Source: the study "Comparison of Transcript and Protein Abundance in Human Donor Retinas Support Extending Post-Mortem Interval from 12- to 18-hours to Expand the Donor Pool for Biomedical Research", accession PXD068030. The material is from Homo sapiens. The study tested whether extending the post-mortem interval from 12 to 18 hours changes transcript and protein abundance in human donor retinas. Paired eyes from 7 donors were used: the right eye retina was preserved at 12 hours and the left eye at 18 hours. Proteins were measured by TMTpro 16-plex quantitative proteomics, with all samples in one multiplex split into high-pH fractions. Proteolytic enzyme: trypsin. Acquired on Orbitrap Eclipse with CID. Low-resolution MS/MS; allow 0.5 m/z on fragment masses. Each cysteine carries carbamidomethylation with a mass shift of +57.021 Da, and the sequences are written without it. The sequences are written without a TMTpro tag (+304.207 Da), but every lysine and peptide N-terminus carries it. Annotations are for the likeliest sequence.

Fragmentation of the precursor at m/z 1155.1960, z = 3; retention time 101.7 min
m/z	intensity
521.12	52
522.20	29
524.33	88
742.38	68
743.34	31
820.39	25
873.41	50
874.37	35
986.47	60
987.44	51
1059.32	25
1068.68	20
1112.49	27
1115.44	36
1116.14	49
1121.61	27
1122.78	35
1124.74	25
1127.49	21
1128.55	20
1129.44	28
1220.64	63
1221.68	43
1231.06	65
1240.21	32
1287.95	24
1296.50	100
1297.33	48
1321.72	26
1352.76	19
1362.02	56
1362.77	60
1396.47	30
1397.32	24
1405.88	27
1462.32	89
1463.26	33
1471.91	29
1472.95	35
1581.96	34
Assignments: 524.33 = y4 | 742.38 = y6 | 743.34 = y6 13C | 820.39 = b5 | 873.41 = y7 | 874.37 = y7 13C | 986.47 = y8 | 1115.44 = y9 | 1121.61 = b8 | 1122.78 = y19 2+ | 1124.74 = b18 2+ | 1220.64 = b9 | 1221.68 = b9 13C | 1296.50 = b21 2+ | 1321.72 = b10 | 1352.76 = b22-H2O 2+ | 1362.02 = b22 2+ | 1396.47 = b23-H2O 2+
Assignment: EEDAASTLVTGSEYETM[+15.9949]LTEIMSMGYER
Est. probability: 90%
Backbone bonds with an ion: 10 of 27; Protein: UV excision repair protein RAD23 homolog A (RAD23A, P54725); Location: 150-177; Species: Homo sapiens; Order not fixed by the main ion series: E1-A5, S6-L8, G11-L18, S23-M24, G25-R28